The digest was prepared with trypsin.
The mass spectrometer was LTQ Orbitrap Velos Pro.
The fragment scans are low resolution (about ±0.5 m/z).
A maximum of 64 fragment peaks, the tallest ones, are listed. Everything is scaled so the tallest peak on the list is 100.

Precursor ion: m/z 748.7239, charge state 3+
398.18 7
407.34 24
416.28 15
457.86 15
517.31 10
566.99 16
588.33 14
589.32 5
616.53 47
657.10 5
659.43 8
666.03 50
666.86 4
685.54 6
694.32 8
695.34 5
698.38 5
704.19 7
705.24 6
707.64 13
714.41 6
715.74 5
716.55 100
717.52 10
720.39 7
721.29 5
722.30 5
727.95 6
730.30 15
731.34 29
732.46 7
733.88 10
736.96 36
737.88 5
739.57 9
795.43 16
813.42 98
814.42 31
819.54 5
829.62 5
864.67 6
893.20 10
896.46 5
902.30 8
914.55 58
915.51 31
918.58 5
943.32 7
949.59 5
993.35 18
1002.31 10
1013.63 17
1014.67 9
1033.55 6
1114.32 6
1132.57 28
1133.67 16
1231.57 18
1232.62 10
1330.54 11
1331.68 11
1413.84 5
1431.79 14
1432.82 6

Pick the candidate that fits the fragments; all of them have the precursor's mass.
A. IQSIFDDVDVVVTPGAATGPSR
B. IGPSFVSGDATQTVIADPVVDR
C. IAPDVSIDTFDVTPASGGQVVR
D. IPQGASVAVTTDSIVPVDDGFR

Answer: A

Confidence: high
Fragment assignments: y9++ (407.34), y4 (416.28), y10++ (457.86), y5 (517.31), b10++ (566.99), y6 (588.33), b11++ (616.53), y7 (659.43), b12++ (666.03), y8-H2O (698.38), b13-H2O++ (707.64), b13++ or y8 (716.55), y9-H2O (795.43), y9 (813.42), y9 M+1 (814.42), b17++ (864.67), y18-H2O++ (893.20), y10-H2O (896.46), y18++ (902.30), y10 (914.55), y10 M+1 (915.51), b8 (918.58), y19-H2O++ (949.59), y20++ (1002.31), y11 (1013.63), y11 M+1 (1014.67), b9 (1033.55), b10 (1132.57), b10 M+1 (1133.67), b11 (1231.57), b11 M+1 (1232.62), b13-H2O (1413.84), b13 (1431.79), b13 M+1 (1432.82)